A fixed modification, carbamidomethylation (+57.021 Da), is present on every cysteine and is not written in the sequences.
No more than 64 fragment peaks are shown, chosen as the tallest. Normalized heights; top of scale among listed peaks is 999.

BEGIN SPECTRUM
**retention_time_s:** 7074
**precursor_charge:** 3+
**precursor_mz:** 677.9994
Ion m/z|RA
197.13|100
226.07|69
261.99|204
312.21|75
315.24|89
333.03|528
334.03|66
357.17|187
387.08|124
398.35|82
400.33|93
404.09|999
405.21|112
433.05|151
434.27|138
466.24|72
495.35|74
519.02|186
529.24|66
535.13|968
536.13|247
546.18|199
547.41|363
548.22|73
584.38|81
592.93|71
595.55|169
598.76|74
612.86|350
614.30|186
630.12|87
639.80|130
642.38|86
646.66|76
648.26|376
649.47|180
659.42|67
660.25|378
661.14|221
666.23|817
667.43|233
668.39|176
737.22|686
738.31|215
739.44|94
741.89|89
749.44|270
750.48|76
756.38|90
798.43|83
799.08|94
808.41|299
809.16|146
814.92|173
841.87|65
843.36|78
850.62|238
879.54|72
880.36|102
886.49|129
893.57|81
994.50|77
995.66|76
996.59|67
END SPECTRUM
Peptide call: ATDLHFASPVNAAAMMAASR
Reliability: 99%
Mods: none | Molecular formula: C86H138N26O27S2 | Calculated monoisotopic mass: 2030.9666 Da | Error: +4.8 ppm | Share of listed intensity explained: 57% | Bond coverage: 9 of 19 | Protein: Isochorismate synthase MenF (menF, P38051) | Residues: 196-215 | Species: Escherichia coli | Measured neutral mass: 2030.976 Da | Residues whose order the peaks leave open: A1-A7, P9-A12, S19-R20
Interpreted peaks: 261.99 is y_2 | 333.03 is y_3 | 387.08 is y_4-NH3 | 404.09 is y_4 | 405.21 is y_4 M+1 | 535.13 is y_5 | 536.13 is y_5 M+1 | 612.86 is b_12++ | 648.26 is b_13++ | 666.23 is y_6 | 667.43 is y_6 M+1 | 737.22 is y_7 | 738.31 is y_7 M+1 | 749.44 is b_15++ | 756.38 is b_7 | 808.41 is y_8 | 814.92 is b_16++ | 843.36 is b_8 | 850.62 is b_17++

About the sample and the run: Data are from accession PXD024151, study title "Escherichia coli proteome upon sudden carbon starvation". Sample: Escherichia coli. The sample: material: cells. Enzymatic digestion was performed using trypsin. The spectra come from LTQ Orbitrap Elite, and fragmentation was by CID. Low-resolution MS/MS; allow 0.5 m/z on fragment masses.